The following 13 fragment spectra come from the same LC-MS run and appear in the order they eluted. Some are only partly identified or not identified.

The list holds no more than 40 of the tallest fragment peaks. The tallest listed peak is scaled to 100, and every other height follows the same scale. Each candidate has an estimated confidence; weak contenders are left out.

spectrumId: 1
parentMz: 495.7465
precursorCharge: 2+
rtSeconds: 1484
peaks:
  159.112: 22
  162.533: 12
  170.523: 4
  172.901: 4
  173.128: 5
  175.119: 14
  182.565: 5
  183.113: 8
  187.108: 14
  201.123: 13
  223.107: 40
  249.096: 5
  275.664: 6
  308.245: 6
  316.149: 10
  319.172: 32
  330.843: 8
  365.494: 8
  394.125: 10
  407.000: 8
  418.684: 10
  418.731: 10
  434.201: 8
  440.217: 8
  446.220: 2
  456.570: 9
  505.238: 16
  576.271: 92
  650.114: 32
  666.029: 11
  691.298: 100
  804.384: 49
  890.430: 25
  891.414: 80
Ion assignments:
- y1+ +R, 175.119
- y3+ +SG, 319.172
- y4+ +D, 434.201
- y5+ +A, 505.238
- y6+ +A, 576.271
- y7+ +D, 691.298
- y8+ +L, 804.384
- y9+ +S, 891.414
- y9++, 446.220
- b2+ +VS, 187.108
- a2+, 159.112
- int SL-CO, 173.128
- int SL-H2O, 183.113
- int SL, 201.123
- int SLD, 316.149
Peptide call: VSLDAADSGR
Assignment confidence: 99%
Competing matches: nothing close
Monoisotopic mass: 989.4778 Da; Share of listed intensity explained: 68%; Backbone bonds with an ion: 8 of 9; Observed mass: 989.478 Da

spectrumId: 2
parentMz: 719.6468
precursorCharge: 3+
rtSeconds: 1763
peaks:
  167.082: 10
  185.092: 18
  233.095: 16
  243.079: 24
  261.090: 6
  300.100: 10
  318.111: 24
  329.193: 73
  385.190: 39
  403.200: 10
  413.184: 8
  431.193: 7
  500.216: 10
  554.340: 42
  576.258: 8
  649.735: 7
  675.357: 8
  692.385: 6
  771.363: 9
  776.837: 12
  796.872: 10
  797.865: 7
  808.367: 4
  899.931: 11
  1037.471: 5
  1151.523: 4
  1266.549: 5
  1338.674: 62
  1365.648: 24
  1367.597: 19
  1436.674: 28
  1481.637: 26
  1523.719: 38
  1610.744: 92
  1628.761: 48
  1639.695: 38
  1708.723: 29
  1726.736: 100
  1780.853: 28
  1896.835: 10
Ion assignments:
- y3+ +PGR, 329.193
- y5+ +PK, 554.340
- y7+ +SS[Phospho], 808.367
- y9+ +TQ, 1037.471
- y10+ +N, 1151.523
- y10++, 576.258
- y11+ +D, 1266.549
- y12+ +T, 1367.597
- y13+ +N, 1481.637
- y14++ +A, 776.837
- y15+ +S, 1639.695
- y16+ +S, 1726.736
- y18+ +GI, 1896.835
- b2+ +EM, 261.090
- b3+ +G, 318.111
- b4+ +I, 431.193
- y15-H3PO4++, 771.363
- y16-H3PO4+, 1628.761
- y16-H2O+, 1708.723
- y18-H3PO4++, 899.931
- b2-H2O+, 243.079
- b3-H2O+, 300.100
- b4-H2O+, 413.184
- b5-H2O+, 500.216
- a2+, 233.095
- a4+, 403.200
Peptide call: EMGISSANTDNTQSS[Phospho]PKPGR
Assignment confidence: 70%
Competing matches: EMGISSANTDNTQS[Phospho]SPKPGR (25%)
Localization is not certain.
Observed mass: 2155.919 Da

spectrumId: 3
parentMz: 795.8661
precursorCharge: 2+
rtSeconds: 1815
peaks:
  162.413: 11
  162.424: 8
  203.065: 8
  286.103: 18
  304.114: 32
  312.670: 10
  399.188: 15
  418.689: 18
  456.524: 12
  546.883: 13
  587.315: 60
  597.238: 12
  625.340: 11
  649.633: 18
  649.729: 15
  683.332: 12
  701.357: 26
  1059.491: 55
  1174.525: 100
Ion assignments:
- y5+, 587.315
- y6+ +N, 701.357
- y10+, 1059.491
- y11+ +D, 1174.525
- b2+ +SD, 203.065
- b3+ +T, 304.114
- b3-H2O+, 286.103
- b4-H2O+, 399.188
Peptide call: SDTIDSGDVNPTNQK
Assignment confidence: 90%
Competing matches: nothing close
Monoisotopic mass: 1589.7169 Da; Share of listed intensity explained: 69%; Backbone bonds with an ion: 6 of 14; Observed mass: 1589.718 Da

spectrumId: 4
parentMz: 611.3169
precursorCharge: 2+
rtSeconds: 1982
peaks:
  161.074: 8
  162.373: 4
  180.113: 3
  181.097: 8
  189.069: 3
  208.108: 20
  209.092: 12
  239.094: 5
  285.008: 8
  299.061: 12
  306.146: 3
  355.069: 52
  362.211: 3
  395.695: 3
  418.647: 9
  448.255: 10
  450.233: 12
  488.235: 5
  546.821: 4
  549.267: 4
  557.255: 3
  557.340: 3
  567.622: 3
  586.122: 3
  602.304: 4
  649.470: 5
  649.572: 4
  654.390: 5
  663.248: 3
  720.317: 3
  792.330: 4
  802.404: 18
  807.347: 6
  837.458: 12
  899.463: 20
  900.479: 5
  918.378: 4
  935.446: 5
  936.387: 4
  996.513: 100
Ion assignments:
- y4+, 448.255
- y7+ +PEQ, 802.404
- y8+ +P, 899.463
- y8++, 450.233
- y9+ +P, 996.513
- b2-H2O+, 208.108
- b2-NH3+, 209.092
- b3-NH3+, 306.146
- precursor-H2O++, 602.304
- int PPPEQ, 549.267
Peptide call: QPPPPEQPFGK
Assignment confidence: 90%
Competing matches: nothing close
Monoisotopic mass: 1220.6190 Da; Share of listed intensity explained: 51%; Backbone bonds with an ion: 4 of 10; Observed mass: 1220.619 Da

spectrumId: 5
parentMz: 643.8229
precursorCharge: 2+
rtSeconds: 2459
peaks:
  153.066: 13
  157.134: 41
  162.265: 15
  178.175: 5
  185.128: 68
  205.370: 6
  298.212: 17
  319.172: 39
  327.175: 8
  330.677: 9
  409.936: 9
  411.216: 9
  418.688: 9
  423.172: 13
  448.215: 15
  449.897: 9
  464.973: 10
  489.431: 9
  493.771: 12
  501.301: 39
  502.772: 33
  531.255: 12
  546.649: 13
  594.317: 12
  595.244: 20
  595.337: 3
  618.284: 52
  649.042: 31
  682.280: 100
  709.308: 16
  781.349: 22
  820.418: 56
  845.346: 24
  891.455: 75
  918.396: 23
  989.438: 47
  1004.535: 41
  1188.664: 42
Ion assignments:
- y4+, 501.301
- y7+ +SYS[Phospho], 918.396
- y8+ +A, 989.438
- b2+ +IA, 185.128
- b3+ +L, 298.212
- y7-H3PO4+, 820.418
- y8-H3PO4+, 891.455
- y9-H3PO4+, 1004.535
- y9-H3PO4++, 502.772
- a2+, 157.134
Peptide call: IALASYS[Phospho]PEKK
Assignment confidence: 85%
Competing matches: something else (15%)
Monoisotopic mass: 1285.6319 Da; Share of listed intensity explained: 45%; Backbone bonds with an ion: 4 of 10; Observed mass: 1285.631 Da

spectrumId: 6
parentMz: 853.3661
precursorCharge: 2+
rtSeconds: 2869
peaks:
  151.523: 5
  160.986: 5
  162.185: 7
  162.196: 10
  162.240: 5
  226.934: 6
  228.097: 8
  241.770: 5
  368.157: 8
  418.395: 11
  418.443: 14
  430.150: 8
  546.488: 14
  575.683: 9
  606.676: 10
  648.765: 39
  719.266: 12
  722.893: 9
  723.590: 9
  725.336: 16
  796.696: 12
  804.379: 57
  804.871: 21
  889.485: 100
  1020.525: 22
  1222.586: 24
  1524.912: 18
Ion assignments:
- y8+, 889.485
- y9+ +M, 1020.525
- y11+ +SD, 1222.586
- y14-H3PO4++, 725.336
- b3-H3PO4+, 228.097
- b8-H3PO4+, 719.266
- precursor-H3PO4++, 804.379
Peptide call: SAS[Phospho]SASDMPSTFRPGK
Assignment confidence: 55%
Competing matches: SASS[Phospho]ASDMPSTFRPGK (20%); S[Phospho]ASSASDMPSTFRPGK (10%)
Localization is not certain.
Observed mass: 1704.718 Da

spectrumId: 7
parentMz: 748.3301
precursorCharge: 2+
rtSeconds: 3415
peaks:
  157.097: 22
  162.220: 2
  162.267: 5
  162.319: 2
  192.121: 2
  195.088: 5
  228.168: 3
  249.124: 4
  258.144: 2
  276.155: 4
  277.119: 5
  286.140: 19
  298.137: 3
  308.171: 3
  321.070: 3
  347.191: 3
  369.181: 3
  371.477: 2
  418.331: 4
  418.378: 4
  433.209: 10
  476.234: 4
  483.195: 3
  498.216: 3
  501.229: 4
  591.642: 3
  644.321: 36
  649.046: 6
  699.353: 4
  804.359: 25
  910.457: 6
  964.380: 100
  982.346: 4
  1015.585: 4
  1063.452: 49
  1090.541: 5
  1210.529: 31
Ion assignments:
- y2+ +EK, 276.155
- y3+ +A, 347.191
- y4+ +E, 476.234
- y6+ +PA, 644.321
- y7+ +C[Carbamidomethyl], 804.359
- y8+ +C[Carbamidomethyl], 964.380
- y9+ +V, 1063.452
- y10+ +F, 1210.529
- b2+ +GV, 157.097
- b3+ +E, 286.140
- b4+ +F, 433.209
- a3+, 258.144
- int EF-CO, 249.124
- int EF, 277.119
- int PAE, 298.137
- int C[Carbamidomethyl]C[Carbamidomethyl], 321.070
- int PAEAE, 498.216
Peptide call: GVEFVC[Carbamidomethyl]C[Carbamidomethyl]PAEAEK
Assignment confidence: 99%
Competing matches: nothing close
Monoisotopic mass: 1494.6483 Da; Share of listed intensity explained: 81%; Backbone bonds with an ion: 9 of 12; Observed mass: 1494.646 Da

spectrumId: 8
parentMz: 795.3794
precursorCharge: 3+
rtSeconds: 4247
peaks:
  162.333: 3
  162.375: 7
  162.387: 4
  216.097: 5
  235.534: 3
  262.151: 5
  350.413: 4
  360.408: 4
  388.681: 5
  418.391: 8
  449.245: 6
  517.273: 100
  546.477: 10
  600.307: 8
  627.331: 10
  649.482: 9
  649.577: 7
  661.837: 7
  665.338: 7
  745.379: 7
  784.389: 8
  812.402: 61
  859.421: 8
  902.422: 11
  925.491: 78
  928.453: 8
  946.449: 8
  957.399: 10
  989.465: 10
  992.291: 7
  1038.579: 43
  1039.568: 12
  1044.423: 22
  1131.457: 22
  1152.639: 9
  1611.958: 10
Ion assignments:
- y2+ +SR, 262.151
- y5+ +PAS, 517.273
- y9+, 957.399
- y10+ +S, 1044.423
- y11+ +S, 1131.457
- b7+, 665.338
- b8+ +F, 812.402
- b9+ +L, 925.491
- b10+ +L, 1038.579
- b12++ +NT, 627.331
- y6-H3PO4+, 600.307
- y9-H3PO4+, 859.421
- y10-H3PO4+, 946.449
- b13-H2O++, 661.837
- b16-H2O++, 784.389
- int NT, 216.097
Peptide call: VAAHTANFLLNTSSGTTT[Phospho]PASSR
Assignment confidence: 80%
Competing matches: something else (20%)
Observed mass: 2383.116 Da

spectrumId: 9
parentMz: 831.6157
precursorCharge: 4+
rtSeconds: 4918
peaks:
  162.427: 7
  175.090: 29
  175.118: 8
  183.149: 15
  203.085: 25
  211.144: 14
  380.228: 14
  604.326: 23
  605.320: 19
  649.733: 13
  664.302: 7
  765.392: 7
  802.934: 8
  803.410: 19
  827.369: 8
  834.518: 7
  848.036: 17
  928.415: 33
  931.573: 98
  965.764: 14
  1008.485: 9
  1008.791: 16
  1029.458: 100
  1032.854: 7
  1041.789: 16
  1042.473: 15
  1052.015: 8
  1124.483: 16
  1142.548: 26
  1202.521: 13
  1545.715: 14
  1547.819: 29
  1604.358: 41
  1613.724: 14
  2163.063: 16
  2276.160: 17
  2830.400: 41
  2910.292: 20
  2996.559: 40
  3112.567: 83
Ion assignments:
- y1+ +R, 175.118
- y5+, 664.302
- y6+ +Y, 827.369
- y7+ +T, 928.415
- y8+ +T, 1029.458
- y9+ +I, 1142.548
- y12+ +EHH, 1545.715
- b2+ +AM, 203.085
- y18-H3PO4++, 1124.483
- y20-H3PO4++, 1202.521
- y24-H3PO4+, 2910.292
- b18-H3PO4++, 1042.473
- a2+, 175.090
Peptide call: AMLQQLHGVSMYS[Phospho]HDEHHITTYSWSER
Assignment confidence: 50%
Competing matches: AMLQQLHGVS[Phospho]MYSHDEHHITTYSWSER (40%)
Localization is not certain.
Observed mass: 3322.434 Da

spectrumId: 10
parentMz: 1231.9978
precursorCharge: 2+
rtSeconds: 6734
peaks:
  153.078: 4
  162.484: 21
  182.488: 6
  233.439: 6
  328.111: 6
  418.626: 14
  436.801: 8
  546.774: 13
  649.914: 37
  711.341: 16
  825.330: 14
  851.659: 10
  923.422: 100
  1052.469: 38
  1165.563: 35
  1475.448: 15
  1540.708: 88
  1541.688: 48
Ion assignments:
- y6+, 711.341
- y8+ +PD, 923.422
- y9+ +E, 1052.469
- y10+ +L, 1165.563
- y13+ +PYD, 1540.708
- b8-H3PO4+, 825.330
Peptide call: S[Phospho]LGPDDEEPYDLEPDYSTANR
Assignment confidence: 90%
Competing matches: nothing close
Monoisotopic mass: 2461.9799 Da; Share of listed intensity explained: 61%; Backbone bonds with an ion: 5 of 20; Observed mass: 2461.981 Da

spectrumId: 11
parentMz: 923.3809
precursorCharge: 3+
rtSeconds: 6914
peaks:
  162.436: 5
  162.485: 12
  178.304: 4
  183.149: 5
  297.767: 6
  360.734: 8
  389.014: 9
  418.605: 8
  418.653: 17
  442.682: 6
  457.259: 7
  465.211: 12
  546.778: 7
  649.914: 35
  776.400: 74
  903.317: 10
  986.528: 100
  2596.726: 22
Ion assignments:
- y4+, 465.211
- y7+ +PTI, 776.400
- y9+ +PL, 986.528
- b7+, 903.317
Peptide call: SRS[Phospho]TEFDDEFDDEEPLPTIGTC[Carbamidomethyl]K
Assignment confidence: 25%
Competing matches: S[Phospho]RSTEFDDEFDDEEPLPTIGTC[Carbamidomethyl]K (25%); SRST[Phospho]EFDDEFDDEEPLPTIGTC[Carbamidomethyl]K (10%); something else (40%)
Localization is not certain.
Observed mass: 2767.121 Da

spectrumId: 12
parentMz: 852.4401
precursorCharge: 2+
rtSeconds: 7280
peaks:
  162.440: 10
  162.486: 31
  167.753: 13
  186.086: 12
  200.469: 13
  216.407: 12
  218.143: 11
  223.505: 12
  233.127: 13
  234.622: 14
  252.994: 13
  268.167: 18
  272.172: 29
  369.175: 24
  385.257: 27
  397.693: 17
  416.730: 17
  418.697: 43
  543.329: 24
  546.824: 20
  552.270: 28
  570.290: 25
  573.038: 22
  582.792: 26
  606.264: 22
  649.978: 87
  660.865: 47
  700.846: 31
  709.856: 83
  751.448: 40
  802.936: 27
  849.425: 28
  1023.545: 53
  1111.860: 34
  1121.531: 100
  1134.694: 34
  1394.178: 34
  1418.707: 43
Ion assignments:
- y3+ +PIR, 385.257
- y7+, 849.425
- y10+ +GNT, 1121.531
- y13+ +PSL, 1418.707
- y13++, 709.856
- y7-H3PO4+, 751.448
- y10-H2O++, 552.270
- y13-H3PO4++, 660.865
- y13-H2O++, 700.846
- b3-H2O+, 268.167
- int PSLGNT, 570.290
Peptide call: ATLPSLGNTPSLS[Phospho]PIR
Assignment confidence: 75%
Competing matches: ATLPSLGNTPS[Phospho]LSPIR (15%)
Localization is not certain.
Observed mass: 1702.866 Da

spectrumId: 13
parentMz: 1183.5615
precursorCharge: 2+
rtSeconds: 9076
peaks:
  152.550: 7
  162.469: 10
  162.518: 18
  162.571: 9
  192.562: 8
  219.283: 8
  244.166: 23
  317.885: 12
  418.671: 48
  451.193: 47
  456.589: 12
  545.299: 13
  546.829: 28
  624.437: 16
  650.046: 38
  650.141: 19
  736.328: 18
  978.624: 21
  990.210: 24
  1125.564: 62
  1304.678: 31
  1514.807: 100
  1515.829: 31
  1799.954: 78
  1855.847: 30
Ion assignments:
- y2+ +PK, 244.166
- y12+, 1304.678
- y14+ +PL, 1514.807
- y17+ +PST, 1799.954
Peptide call: S[Phospho]GPSSAPSTPLSTEAPDFLSLPK
Assignment confidence: 45%
Competing matches: SGPS[Phospho]SAPSTPLSTEAPDFLSLPK (5%); SGPSS[Phospho]APSTPLSTEAPDFLSLPK (5%); something else (45%)
Localization is not certain.
Observed mass: 2365.108 Da

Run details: Origin (species): Carassius carassius. The peptides come from proteins digested with trypsin. Tandem mass spectra were obtained on Q Exactive.